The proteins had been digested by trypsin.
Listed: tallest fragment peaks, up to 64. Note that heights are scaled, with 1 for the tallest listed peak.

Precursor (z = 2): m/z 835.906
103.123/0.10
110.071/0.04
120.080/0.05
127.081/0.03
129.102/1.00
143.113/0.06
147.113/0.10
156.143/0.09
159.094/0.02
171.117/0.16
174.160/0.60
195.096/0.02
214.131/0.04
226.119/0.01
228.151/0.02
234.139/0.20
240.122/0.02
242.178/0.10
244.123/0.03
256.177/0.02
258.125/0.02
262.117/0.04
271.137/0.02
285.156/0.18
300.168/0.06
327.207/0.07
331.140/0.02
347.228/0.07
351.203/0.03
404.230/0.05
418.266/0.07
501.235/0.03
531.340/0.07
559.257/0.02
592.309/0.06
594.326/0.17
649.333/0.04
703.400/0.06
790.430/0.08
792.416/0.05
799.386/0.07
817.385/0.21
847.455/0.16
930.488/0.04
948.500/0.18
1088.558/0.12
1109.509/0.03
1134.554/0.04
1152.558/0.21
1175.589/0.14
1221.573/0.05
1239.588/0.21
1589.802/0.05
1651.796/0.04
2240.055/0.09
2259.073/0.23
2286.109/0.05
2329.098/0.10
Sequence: VANFSGM(+15.99)TGSGDLAISK
Confidence: 99%
Chemical formula: C70H115N19O26S
Calculated mass: 1669.7981 Da
Backbone bonds with an ion: 10 of 16
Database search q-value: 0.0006
Fragment ions:
103.123/0.10 (unassigned)
110.071/0.04 (unassigned)
120.080/0.05 (F immonium)
127.081/0.03 (unassigned)
129.102/1.00 (y(1)-H2O)
143.113/0.06 (unassigned)
147.113/0.10 (y(1))
156.143/0.09 (unassigned)
159.094/0.02 (unassigned)
171.117/0.16 (unassigned)
174.160/0.60 (unassigned)
195.096/0.02 (unassigned)
214.131/0.04 (unassigned)
226.119/0.01 (unassigned)
228.151/0.02 (unassigned)
234.139/0.20 (unassigned)
240.122/0.02 (unassigned)
242.178/0.10 (unassigned)
244.123/0.03 (unassigned)
256.177/0.02 (unassigned)
258.125/0.02 (unassigned)
262.117/0.04 (unassigned)
271.137/0.02 (unassigned)
285.156/0.18 (b(3))
300.168/0.06 (unassigned)
327.207/0.07 (unassigned)
331.140/0.02 (unassigned)
347.228/0.07 (y(3))
351.203/0.03 (unassigned)
404.230/0.05 (unassigned)
418.266/0.07 (y(4))
501.235/0.03 (unassigned)
531.340/0.07 (unassigned)
559.257/0.02 (unassigned)
592.309/0.06 (unassigned)
594.326/0.17 (unassigned)
649.333/0.04 (unassigned)
703.400/0.06 (y(7))
790.430/0.08 (y(8))
792.416/0.05 (unassigned)
799.386/0.07 (unassigned)
817.385/0.21 (b(9)-CH4SO)
847.455/0.16 (y(9))
930.488/0.04 (y(10)-H2O)
948.500/0.18 (y(10))
1088.558/0.12 (y(12)-CH4SO)
1109.509/0.03 (unassigned)
1134.554/0.04 (y(12)-H2O)
1152.558/0.21 (y(12))
1175.589/0.14 (y(13)-CH4SO)
1221.573/0.05 (y(13)-H2O)
1239.588/0.21 (y(13))
1589.802/0.05 (unassigned)
1651.796/0.04 (unassigned)
2240.055/0.09 (unassigned)
2259.073/0.23 (unassigned)
2286.109/0.05 (unassigned)
2329.098/0.10 (unassigned)